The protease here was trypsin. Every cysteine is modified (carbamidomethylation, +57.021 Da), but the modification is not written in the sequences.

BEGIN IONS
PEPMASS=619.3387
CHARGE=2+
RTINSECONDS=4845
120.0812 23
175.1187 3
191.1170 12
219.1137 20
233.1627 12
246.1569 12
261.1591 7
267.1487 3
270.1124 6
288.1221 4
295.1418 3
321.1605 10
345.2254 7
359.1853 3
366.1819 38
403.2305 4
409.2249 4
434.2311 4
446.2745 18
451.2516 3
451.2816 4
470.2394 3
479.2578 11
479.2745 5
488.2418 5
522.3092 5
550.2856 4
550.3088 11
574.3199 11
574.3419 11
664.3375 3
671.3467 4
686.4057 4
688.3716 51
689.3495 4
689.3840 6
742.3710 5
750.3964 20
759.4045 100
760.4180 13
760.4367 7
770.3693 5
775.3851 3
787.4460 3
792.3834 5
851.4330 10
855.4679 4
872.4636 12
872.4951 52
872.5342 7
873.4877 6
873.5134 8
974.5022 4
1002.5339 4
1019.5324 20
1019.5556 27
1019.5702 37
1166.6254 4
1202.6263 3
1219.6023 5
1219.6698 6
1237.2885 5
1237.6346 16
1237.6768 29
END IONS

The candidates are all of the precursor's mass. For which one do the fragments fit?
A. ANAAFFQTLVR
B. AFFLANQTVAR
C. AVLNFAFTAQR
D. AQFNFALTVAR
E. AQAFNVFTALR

AFFLANQTVAR, labeled B. Matched b and y fragment ions: 2 for A, 15 for B, 2 for C, 5 for D and 2 for E.

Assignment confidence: very high
Peak labels: 120.0812 F immonium | 175.1187 y(1) | 191.1170 a(2) | 219.1137 b(2) | 233.1627 int(FL-CO) | 246.1569 y(2) | 261.1591 int(FL) | 267.1487 int(FF-CO) | 295.1418 int(FF) | 345.2254 y(3) | 366.1819 b(3) | 446.2745 y(4) | 479.2578 b(4) | 522.3092 a(5) | 550.3088 b(5) | 574.3199 y(5) | 664.3375 b(6) | 671.3467 y(6)-NH3 | 688.3716 y(6) | 742.3710 y(7)-NH3 | 759.4045 y(7) | 775.3851 b(7)-NH3 | 855.4679 y(8)-NH3 | 872.4951 y(8) | 974.5022 b(9)-H2O | 1002.5339 y(9)-NH3 | 1019.5702 y(9) | 1166.6254 y(10) | 1237.6768 precursor